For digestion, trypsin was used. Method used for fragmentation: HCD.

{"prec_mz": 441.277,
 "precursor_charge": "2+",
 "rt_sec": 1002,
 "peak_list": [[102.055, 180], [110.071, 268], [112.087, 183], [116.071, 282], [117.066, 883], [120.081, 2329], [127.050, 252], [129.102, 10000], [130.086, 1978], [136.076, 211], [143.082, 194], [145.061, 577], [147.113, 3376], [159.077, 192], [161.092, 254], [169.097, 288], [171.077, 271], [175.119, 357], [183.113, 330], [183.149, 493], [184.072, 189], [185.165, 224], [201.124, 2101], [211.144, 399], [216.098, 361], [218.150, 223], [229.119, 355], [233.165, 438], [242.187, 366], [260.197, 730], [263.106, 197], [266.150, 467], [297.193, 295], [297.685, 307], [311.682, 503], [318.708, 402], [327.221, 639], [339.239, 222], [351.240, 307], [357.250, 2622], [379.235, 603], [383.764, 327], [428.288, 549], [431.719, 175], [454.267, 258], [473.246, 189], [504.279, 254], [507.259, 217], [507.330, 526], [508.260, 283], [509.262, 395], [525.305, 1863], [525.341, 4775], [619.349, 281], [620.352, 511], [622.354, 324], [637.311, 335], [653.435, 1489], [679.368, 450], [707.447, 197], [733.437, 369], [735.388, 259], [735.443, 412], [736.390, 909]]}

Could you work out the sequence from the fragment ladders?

The precursor has m/z 441.277 and charge 2+, which gives a neutral mass of 880.539 Da.

y series read C-terminus first; origin at water plus a proton (19.018):
y1 147.113: +128.095 = K
y2 260.197: +113.084 = L/I
y3 357.250: +97.053 = P
y4 428.288: +71.038 = A
y5 525.341: +97.053 = P
y6 653.435: +128.094 = K
The last y ion falls 228.11 short of MH+, which corresponds to a mass that would fit D + L/I, or E + V, or M + P

b fragments, read from the N-terminus, starting with one proton (1.007):
b2 229.119: +228.112 = a mass that would fit D + L/I, or E + V, or M + P
b4 454.267: +225.148 = a mass that would fit K + P
b5 525.305: +71.038 = A
b6 622.354: +97.049 = P
b7 735.443: +113.089 = L/I
Whole peptide (MH+, less water) minus the last b ion: 128.09 = K

These steps get as far as (228.112 Da)KPAPLK, leaving the gaps open. Leu and Ile weigh the same, so both are written L.

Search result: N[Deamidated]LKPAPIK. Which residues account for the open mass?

N[Deamidated]L accounts for the 228.112 gap (calc. 228.111).
The peptide's calculated mass is 880.538 Da.

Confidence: 0.99
Ion assignments: 147.11 y1 | 260.20 y2 | 357.25 y3 | 428.29 y4 | 525.34 y5 | 653.44 y6 | 327.22 y6²⁺ | 383.76 y7²⁺ | 229.12 b2 | 454.27 b4 | 525.31 b5 | 622.35 b6 | 311.68 b6²⁺ | 735.44 b7 | 129.10 y1-H2O | 130.09 y1-NH3 | 242.19 y2-H2O | 339.24 y3-H2O | 318.71 y6-NH3²⁺ | 201.12 a2 | 707.45 a7 | 169.10 int. PA | 183.15 int. PI-CO | 211.14 int. PI | 266.15 int. PAP | 297.19 int. KPA | 379.24 int. PAPI